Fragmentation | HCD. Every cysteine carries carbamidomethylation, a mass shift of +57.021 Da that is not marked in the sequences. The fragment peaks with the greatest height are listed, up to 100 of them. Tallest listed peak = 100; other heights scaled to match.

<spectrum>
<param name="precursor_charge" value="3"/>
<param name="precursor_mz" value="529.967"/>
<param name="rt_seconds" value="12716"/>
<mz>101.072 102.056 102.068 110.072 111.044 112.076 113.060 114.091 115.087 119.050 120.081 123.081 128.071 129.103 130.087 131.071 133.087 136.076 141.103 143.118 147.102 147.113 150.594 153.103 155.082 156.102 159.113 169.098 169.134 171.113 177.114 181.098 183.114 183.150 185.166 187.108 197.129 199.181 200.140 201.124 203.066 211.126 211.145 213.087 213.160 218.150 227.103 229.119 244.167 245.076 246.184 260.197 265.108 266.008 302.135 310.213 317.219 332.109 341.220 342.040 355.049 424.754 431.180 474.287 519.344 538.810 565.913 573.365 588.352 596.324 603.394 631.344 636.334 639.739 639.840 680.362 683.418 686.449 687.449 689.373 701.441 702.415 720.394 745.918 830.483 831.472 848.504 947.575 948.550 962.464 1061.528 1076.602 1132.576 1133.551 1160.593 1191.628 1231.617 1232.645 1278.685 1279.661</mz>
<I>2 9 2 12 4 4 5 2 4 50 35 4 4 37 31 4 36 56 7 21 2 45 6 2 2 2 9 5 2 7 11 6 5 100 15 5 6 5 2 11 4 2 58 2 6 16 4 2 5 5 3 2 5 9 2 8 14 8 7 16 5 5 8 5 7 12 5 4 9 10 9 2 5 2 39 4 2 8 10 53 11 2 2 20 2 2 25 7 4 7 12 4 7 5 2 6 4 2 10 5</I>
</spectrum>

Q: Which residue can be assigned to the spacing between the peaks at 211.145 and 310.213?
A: The observed gap, 99.068, agrees with the residue mass of valine (V), 99.068.

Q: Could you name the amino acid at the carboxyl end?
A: K = lysine.

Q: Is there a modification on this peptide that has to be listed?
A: No modification to report.

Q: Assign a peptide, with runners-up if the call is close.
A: PLVSDEVFIRDVAK (firm)

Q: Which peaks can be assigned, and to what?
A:
147.113: y1+
218.150: y2+
317.219: y3+
159.113: y3++
588.352: y5+
701.441: y6+
848.504: y7+
424.754: y7++
947.575: y8+
474.287: y8++
1076.602: y9+
538.810: y9++
1191.628: y10+
596.324: y10++
1278.685: y11+
639.840: y11++
689.373: y12++
745.918: y13++
211.145: b2+
310.213: b3+
636.334: b11++
129.103: y1-H2O+
130.087: y1-NH3+
200.140: y2-H2O+
201.124: y2-NH3+
683.418: y6-H2O+
830.483: y7-H2O+
831.472: y7-NH3+
680.362: y12-H2O++
183.150: a2+
143.118: internal VA-CO
169.098: internal VS-H2O
171.113: internal VA
185.166: internal LV-CO
187.108: internal VS
203.066: internal SD
213.160: internal LV
229.119: internal EV
245.076: internal DE
302.135: internal VSD
332.109: internal SDE
431.180: internal VSDE
102.056: imm E
120.081: imm F

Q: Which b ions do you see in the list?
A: b2, b3 and b11.

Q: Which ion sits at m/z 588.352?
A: For m/z 588.352, the assignment is y5+: the last 5 residues (RDVAK), charge 1+.

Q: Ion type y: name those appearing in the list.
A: y1, y2, y3, y5, y6, y7, y8, y9, y10, y11, y12 and y13.